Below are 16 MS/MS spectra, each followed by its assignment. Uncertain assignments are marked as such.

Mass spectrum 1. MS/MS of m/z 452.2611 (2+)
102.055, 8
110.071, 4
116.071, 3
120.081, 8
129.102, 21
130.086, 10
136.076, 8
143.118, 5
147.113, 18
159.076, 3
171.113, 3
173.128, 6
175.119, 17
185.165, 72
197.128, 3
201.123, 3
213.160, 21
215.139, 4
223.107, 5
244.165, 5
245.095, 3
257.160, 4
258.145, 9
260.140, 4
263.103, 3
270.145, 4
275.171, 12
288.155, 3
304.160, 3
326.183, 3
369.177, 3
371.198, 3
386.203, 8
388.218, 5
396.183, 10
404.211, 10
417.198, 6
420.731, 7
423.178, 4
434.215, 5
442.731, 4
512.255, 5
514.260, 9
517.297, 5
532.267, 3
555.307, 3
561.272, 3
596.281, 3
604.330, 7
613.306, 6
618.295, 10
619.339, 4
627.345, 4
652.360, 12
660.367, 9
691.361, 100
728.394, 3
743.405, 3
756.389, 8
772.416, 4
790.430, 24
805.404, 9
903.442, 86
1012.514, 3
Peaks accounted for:
imm. E	102.055
y1-18	129.102
y1-17	130.086
y1	147.113
int. SI-28	173.128
a2	185.165
int. SI	201.123
b2	213.160
y2-18	257.160
y2-17	258.145
int. SSI-18	270.145
y2	275.171
int. SSI	288.155
y3-18	386.203
y3	404.211
int. SSIE	417.198
y4	517.297
y5	604.330
y6	691.361
y7-18	772.416
y7	790.430
Top candidate: IVSSIEQK
Conf.: 0.90
Not ruled out: nothing close
Formula: C39H70N10O14
Theoretical neutral mass: 902.5073 Da
Explained intensity: 54%
Cleavages seen: 7 of 7
Precursor neutral mass: 902.508 Da

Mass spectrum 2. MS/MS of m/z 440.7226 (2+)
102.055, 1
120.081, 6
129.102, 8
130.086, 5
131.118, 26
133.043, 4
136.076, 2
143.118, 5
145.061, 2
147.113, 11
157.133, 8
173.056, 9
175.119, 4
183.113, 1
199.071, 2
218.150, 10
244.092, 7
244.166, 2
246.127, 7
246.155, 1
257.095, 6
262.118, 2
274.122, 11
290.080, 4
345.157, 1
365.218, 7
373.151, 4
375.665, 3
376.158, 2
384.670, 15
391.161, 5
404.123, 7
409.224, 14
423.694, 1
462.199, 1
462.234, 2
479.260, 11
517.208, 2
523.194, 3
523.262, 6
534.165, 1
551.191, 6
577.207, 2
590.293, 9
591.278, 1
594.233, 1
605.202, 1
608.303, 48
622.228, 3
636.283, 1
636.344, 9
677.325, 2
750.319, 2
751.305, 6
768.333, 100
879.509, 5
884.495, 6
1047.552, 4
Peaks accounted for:
imm. Y	136.076
a2	145.061
b2	173.056
y1	175.119
b3	244.092
y2	246.155
y3	409.224
y4	523.262
y5	636.344
Top candidate: DGALNYAR selected as M+1
Conf.: 0.90
Not ruled out: nothing close
Formula: C37H58N12O13
Theoretical neutral mass: 878.4246 Da
Explained intensity: 13%
Cleavages seen: 6 of 7
Protein match: Protein RMD5 homolog A-like (LOC104238047, A0A1U7XEY0)
Precursor neutral mass: 879.431 Da (M+1 peak)

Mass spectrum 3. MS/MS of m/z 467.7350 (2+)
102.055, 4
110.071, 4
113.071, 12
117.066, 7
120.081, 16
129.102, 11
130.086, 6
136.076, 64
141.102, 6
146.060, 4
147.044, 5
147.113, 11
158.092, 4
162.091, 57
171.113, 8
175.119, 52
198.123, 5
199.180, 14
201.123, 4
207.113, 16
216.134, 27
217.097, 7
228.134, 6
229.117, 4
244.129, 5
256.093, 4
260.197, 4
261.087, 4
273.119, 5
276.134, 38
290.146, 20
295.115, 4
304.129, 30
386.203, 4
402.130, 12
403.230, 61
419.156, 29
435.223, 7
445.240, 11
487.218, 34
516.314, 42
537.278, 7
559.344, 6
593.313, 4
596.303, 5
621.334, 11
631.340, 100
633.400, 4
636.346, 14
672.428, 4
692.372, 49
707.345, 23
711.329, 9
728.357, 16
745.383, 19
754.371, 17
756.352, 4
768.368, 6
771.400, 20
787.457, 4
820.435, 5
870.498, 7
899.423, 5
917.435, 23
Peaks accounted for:
imm. Y	136.076
y1-17	158.092
a1	162.091
y1	175.119
int. DL-28	201.123
int. DL	229.117
y2-17	273.119
a2	276.134
y2	290.146
b2	304.129
y3-17	386.203
b3-17	402.130
y3	403.230
b3	419.156
y4	516.314
y5	631.340
y6-17	728.357
y6	745.383
Top candidate: (+26)-YNDLLDR
Conf.: 0.85
Not ruled out: nothing close
Theoretical neutral mass: 933.4556 Da
Explained intensity: 55%
Cleavages seen: 6 of 6
Protein match: Photosystem I P700 chlorophyll a apoprotein A1 (psaA, Q3C1H8)
Precursor neutral mass: 933.455 Da

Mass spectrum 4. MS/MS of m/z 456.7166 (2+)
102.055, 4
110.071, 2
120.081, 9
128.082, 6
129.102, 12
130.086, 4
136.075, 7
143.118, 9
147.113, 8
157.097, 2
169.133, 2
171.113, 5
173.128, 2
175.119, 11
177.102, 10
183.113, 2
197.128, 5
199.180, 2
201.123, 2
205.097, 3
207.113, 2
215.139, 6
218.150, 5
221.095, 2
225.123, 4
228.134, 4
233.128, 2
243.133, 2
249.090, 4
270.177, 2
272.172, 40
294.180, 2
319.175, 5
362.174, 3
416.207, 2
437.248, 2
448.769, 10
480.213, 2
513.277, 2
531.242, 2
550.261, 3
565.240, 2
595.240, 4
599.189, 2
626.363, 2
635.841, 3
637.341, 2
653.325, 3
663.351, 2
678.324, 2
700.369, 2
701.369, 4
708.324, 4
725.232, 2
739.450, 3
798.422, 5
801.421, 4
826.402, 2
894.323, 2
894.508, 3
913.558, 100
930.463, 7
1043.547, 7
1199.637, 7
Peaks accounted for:
imm. Y	136.075
y1	175.119
a2	221.095
b2	249.090
y2	272.172
b3	362.174
y4	550.261
y5	663.351
Top candidate: M(ox)TIYDPR selected as M+1
Conf.: 0.90
Not ruled out: nothing close
Formula: C39H62N10O13S
Theoretical neutral mass: 910.4219 Da
Explained intensity: 19%
Cleavages seen: 4 of 6
Precursor neutral mass: 911.419 Da (M+1 peak)

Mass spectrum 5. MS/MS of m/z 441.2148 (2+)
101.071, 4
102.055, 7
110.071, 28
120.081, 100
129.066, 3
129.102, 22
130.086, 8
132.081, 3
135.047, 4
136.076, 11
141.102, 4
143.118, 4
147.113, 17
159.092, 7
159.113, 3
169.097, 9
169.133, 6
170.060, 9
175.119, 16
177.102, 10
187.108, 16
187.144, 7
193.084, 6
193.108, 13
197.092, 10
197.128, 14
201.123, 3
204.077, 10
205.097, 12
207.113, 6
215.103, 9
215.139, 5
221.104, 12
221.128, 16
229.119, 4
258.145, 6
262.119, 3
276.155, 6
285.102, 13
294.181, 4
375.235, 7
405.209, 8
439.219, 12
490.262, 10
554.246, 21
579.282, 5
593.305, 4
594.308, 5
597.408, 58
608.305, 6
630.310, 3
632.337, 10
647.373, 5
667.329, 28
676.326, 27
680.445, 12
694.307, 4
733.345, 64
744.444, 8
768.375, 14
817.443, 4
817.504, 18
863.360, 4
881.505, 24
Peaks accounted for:
imm. E	102.055
imm. F	120.081
y1	175.119
a2	177.102
b2	205.097
b3	262.119
y3	375.235
y4	490.262
y6	676.326
y7	733.345
Top candidate: FGGEDISR selected as M+1
Conf.: 0.99
Not ruled out: nothing close
Formula: C37H57N11O14
Theoretical neutral mass: 879.4086 Da
Explained intensity: 32%
Cleavages seen: 6 of 7
Precursor neutral mass: 880.415 Da (M+1 peak)

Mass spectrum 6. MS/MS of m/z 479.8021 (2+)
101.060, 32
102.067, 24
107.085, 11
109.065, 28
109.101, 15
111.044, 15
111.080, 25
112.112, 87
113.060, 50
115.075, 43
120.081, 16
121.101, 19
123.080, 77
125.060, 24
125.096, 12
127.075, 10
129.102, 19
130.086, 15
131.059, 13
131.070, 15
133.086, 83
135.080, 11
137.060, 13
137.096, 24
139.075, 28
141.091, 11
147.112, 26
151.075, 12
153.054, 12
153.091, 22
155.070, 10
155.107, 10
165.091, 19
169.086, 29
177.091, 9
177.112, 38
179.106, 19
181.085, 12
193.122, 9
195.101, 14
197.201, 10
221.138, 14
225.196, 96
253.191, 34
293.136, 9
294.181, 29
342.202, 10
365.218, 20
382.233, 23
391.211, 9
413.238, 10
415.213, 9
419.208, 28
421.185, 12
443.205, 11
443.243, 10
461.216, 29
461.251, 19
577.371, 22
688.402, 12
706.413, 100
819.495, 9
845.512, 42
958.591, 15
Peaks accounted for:
a1	112.112
imm. F	120.081
y1-18	129.102
y1-17	130.086
y1	147.112
a2	225.196
b2	253.191
y2	294.181
int. LEV	342.202
y3	365.218
b3	382.233
int. EVLA	413.238
y5	577.371
y6-18	688.402
y6	706.413
y7	819.495
parent	958.591
Top candidate: (+26)-ILEVLAFK
Conf.: 0.75
Not ruled out: nothing close
Precursor neutral mass: 957.590 Da

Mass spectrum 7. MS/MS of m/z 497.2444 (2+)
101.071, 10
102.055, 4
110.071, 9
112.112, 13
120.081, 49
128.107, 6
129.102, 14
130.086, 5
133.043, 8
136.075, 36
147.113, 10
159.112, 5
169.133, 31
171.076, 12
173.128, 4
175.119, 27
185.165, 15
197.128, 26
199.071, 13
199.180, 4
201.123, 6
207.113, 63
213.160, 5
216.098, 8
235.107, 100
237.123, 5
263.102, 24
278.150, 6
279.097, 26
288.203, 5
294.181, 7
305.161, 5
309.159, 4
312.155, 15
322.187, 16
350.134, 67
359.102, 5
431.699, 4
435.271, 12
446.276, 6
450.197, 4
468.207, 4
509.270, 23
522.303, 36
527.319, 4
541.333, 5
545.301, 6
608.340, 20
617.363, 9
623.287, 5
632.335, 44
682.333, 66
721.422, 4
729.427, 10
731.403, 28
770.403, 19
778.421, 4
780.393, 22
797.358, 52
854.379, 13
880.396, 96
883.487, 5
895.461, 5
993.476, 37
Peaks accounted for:
a1	112.112
imm. F	120.081
imm. C(cam)	133.043
a2	169.133
y1	175.119
b2	197.128
y2-17	305.161
b3	312.155
y2	322.187
y3	435.271
y4	522.303
y5	682.333
y6	797.358
y7	854.379
parent	993.476
Top candidate: (+26)-LGDC(cam)SIFR
Conf.: 0.80
Not ruled out: nothing close
Precursor neutral mass: 992.474 Da

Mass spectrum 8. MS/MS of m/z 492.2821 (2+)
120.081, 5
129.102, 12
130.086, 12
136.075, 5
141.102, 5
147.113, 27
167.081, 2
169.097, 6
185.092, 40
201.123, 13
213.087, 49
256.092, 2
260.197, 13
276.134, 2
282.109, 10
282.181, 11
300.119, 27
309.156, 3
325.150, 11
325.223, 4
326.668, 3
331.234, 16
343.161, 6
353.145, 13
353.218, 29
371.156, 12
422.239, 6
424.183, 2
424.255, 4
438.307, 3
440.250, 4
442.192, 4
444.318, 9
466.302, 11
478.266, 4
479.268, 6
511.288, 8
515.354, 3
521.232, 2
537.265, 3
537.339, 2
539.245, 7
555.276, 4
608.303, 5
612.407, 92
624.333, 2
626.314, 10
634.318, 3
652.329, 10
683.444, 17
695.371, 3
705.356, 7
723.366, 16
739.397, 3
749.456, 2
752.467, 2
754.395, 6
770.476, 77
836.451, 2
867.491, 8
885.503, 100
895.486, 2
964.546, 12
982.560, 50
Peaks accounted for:
y1-18	129.102
y1-17	130.086
y1	147.113
y2	260.197
b5^2	326.668
y3	331.234
y4	444.318
b4-18	521.232
b4	539.245
a5	624.333
b5-18	634.318
b5	652.329
a6	695.371
b6-18	705.356
b6	723.366
b7	836.451
parent	982.560
Top candidate: QIC(cam)HIALK selected as M+1
Conf.: 0.40
Not ruled out: QLHC(cam)LALK selected as M+1 0.10
Precursor neutral mass: 982.550 Da (M+1 peak)

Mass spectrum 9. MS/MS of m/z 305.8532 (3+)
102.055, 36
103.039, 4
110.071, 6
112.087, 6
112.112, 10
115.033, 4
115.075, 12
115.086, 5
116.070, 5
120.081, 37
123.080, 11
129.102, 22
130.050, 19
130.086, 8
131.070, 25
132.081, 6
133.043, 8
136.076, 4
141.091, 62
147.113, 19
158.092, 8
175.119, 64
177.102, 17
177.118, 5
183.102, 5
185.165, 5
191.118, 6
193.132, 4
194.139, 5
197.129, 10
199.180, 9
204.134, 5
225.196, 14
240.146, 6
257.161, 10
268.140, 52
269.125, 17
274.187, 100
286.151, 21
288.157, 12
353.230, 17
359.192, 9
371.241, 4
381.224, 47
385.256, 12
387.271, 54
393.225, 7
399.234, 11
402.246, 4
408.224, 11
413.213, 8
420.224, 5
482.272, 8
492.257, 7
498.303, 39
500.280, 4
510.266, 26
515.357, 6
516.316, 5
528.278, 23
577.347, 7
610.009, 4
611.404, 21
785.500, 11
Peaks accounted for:
a1	102.055
imm. R-17	112.087
y1-17	158.092
y1	175.119
b3-18^2	191.118
y3^2	194.139
y2-17	257.161
b2-18	268.140
b2-17	269.125
y2	274.187
b2	286.151
a3	371.241
b3-18	381.224
y3	387.271
b3	399.234
y4-18	498.303
a4	500.280
b4-18	510.266
y4	516.316
b4	528.278
y6	785.500
Top candidate: ERLELVR selected as M+1
Conf.: 0.99
Not ruled out: nothing close
Formula: C39H71N13O12
Theoretical neutral mass: 913.5345 Da
Explained intensity: 53%
Cleavages seen: 6 of 6
Precursor neutral mass: 914.538 Da (M+1 peak)

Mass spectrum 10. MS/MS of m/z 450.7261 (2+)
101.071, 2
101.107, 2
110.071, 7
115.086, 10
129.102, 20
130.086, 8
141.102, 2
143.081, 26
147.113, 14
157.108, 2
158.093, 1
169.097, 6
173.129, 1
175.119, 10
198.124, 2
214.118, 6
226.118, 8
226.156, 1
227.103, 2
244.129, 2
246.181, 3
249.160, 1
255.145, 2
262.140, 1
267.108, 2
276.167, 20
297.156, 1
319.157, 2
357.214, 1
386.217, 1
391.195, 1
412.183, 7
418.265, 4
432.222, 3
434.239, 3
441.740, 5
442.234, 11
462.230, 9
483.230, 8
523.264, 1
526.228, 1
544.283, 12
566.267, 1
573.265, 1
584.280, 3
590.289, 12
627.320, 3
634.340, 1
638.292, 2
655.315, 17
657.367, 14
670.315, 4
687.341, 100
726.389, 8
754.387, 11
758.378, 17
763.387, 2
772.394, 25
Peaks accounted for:
imm. Q	101.071
a2	115.086
int. AP-28	141.102
b2	143.081
y1-18	157.108
y1-17	158.093
int. AP	169.097
y1	175.119
int. PQ-28	198.124
b3	214.118
int. PQ	226.118
y2	276.167
int. APQ	297.156
y3	391.195
int. PQAD	412.183
y4	462.230
y5-17	573.265
y5	590.289
y6-17	670.315
y6	687.341
y7	758.378
Top candidate: AAAPQADTR
Conf.: 0.90
Not ruled out: nothing close
Formula: C36H61N13O14
Theoretical neutral mass: 899.4461 Da
Explained intensity: 54%
Cleavages seen: 7 of 8
Precursor neutral mass: 899.438 Da

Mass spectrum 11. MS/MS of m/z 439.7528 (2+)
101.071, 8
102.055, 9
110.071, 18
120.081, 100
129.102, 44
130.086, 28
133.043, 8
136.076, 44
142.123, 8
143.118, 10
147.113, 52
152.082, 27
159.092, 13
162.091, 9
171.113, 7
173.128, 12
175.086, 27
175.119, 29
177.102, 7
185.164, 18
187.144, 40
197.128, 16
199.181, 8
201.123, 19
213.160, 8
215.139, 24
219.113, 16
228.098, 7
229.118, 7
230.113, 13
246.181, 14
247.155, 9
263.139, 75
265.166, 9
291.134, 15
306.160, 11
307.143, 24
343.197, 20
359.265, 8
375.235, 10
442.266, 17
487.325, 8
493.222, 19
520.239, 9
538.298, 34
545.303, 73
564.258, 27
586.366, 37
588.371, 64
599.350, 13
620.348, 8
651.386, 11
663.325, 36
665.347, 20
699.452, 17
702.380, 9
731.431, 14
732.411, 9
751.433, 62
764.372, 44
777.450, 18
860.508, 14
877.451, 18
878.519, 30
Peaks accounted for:
imm. Q	101.071
y1-18	129.102
y1-17	130.086
imm. Y	136.076
y1	147.113
y2	246.181
a2	263.139
b2	291.134
int. TQL	343.197
y3	359.265
int. TQLV	442.266
y4	487.325
b4	520.239
y5	588.371
y6	751.433
Top candidate: (+26)-TYTQLVK
Conf.: 0.55
Not ruled out: nothing close
Precursor neutral mass: 877.491 Da

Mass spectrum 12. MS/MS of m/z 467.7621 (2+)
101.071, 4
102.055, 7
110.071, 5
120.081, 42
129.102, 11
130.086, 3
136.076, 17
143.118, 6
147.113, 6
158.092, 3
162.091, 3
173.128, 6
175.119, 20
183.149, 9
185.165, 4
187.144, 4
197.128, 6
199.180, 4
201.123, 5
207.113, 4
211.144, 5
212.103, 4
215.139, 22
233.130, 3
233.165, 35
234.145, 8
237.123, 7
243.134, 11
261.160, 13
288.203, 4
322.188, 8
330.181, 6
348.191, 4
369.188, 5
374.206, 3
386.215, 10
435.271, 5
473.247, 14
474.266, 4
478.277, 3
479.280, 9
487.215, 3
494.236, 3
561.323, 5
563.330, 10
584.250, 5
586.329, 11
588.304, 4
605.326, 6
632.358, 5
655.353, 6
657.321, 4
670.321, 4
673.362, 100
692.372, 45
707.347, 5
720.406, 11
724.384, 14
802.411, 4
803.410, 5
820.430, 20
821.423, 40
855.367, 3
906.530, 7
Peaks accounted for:
imm. F	120.081
y1-17	158.092
int. SL-28	173.128
y1	175.119
int. SL	201.123
int. PN	212.103
a2	233.165
b2	261.160
b3-18	330.181
b3	348.191
y3-17	369.188
y3	386.215
y4	473.247
y5	586.329
y6-18	655.353
y6	673.362
y7-17	803.410
y7	820.430
Top candidate: IFSLSPNR selected as M+1
Conf.: 0.99
Not ruled out: nothing close
Formula: C42H68N12O12
Theoretical neutral mass: 932.5080 Da
Explained intensity: 46%
Cleavages seen: 6 of 7
Precursor neutral mass: 933.510 Da (M+1 peak)

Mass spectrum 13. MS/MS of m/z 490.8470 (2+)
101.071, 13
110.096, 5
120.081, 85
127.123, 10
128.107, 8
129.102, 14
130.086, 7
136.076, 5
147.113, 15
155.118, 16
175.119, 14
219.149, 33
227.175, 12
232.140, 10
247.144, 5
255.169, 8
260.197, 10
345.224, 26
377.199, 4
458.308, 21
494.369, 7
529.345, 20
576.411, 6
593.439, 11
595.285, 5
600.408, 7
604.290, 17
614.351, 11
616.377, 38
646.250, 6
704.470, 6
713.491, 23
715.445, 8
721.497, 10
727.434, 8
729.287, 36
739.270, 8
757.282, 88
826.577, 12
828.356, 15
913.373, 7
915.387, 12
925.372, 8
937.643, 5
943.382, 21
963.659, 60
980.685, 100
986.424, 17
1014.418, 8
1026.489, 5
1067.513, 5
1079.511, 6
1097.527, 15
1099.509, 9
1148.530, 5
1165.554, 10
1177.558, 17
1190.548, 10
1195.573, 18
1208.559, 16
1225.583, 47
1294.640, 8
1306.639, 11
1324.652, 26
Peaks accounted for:
imm. Q	101.071
a1	127.123
y1-18	129.102
y1-17	130.086
y1	147.113
b1	155.118
y2	260.197
b4	494.369
b5-17	576.411
b5	593.439
y5	600.408
b6-17	704.470
y6	713.491
b6	721.497
y7	826.577
parent	980.685
Top candidate: (+26)-KLLLVQLK
Conf.: 0.40
Not ruled out: nothing close
Precursor neutral mass: 979.679 Da

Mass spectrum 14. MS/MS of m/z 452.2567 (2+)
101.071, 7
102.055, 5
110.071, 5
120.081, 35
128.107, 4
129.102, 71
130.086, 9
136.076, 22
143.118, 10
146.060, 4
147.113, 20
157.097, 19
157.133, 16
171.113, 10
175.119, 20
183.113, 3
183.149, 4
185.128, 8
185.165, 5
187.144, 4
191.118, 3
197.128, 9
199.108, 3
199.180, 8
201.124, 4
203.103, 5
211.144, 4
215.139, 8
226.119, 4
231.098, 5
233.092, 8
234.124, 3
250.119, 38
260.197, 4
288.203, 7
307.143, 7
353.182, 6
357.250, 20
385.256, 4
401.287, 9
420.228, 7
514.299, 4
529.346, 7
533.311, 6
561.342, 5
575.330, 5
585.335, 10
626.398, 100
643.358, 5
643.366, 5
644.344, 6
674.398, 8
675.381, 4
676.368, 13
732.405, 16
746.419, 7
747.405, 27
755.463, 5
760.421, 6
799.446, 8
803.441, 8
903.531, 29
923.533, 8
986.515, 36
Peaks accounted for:
imm. E	102.055
imm. F	120.081
a2	143.118
b2	171.113
y1	175.119
y2	288.203
y3	385.256
y4	514.299
y5	585.335
y6	732.405
y7	803.441
Top candidate: VAFAEPLR selected as M+1
Conf.: 0.90
Not ruled out: GVANGFPLK selected as M+1 0.05
Formula: C42H67N11O11
Theoretical neutral mass: 901.5022 Da
Explained intensity: 17%
Cleavages seen: 7 of 7
Precursor neutral mass: 902.499 Da (M+1 peak)

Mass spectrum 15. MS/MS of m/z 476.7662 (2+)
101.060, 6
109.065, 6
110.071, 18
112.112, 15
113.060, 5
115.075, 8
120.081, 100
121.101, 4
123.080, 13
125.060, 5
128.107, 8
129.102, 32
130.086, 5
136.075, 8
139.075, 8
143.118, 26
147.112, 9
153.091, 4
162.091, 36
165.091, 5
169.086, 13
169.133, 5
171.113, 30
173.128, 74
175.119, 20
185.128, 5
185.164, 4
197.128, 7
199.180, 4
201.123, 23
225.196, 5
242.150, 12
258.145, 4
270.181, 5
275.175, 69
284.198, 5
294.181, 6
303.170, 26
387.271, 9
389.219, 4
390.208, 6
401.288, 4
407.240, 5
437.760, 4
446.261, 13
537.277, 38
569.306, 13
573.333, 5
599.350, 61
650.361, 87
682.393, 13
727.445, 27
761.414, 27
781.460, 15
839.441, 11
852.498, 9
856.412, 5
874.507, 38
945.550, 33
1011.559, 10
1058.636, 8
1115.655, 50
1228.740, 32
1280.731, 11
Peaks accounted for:
a1	112.112
imm. F	120.081
imm. Y	136.075
y1	175.119
a2	275.175
b2	303.170
y3	390.208
y4	537.277
b5	650.361
Top candidate: (+26)-IYLFSQR
Conf.: 0.50
Not ruled out: nothing close
Precursor neutral mass: 951.518 Da

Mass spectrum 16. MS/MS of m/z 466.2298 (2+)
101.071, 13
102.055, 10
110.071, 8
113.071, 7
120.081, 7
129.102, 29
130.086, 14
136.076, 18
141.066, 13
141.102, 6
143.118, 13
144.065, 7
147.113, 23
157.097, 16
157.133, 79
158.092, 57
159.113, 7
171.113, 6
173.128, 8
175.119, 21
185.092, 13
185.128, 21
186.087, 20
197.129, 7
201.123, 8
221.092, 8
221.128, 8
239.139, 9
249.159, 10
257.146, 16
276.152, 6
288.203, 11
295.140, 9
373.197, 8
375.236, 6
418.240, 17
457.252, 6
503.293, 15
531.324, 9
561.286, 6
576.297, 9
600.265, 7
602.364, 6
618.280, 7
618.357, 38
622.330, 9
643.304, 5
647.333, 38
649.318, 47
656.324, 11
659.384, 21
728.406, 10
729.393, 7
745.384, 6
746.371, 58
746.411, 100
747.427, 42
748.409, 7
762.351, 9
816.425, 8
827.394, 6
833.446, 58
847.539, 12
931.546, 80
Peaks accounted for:
imm. E	102.055
imm. F	120.081
y1-18	129.102
y1-17	130.086
y1	147.113
a2	158.092
b2	186.087
y2	276.152
y5	649.318
y6	746.371
Top candidate: NAPPEFQ(deam)K
Conf.: 0.98
Not ruled out: nothing close
Formula: C42H62N10O14
Theoretical neutral mass: 930.4447 Da
Explained intensity: 23%
Cleavages seen: 4 of 7
Precursor neutral mass: 930.445 Da

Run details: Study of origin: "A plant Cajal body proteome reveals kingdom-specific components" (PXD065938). Origin (species): Nicotiana benthamiana. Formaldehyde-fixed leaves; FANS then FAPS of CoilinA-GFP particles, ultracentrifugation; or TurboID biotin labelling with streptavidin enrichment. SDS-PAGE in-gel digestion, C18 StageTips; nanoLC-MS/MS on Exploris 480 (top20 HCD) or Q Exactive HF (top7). Enzyme used for proteolysis: trypsin. The peak lists were processed by MaxQuant, which moves fragments of known charge to their 1+ m/z.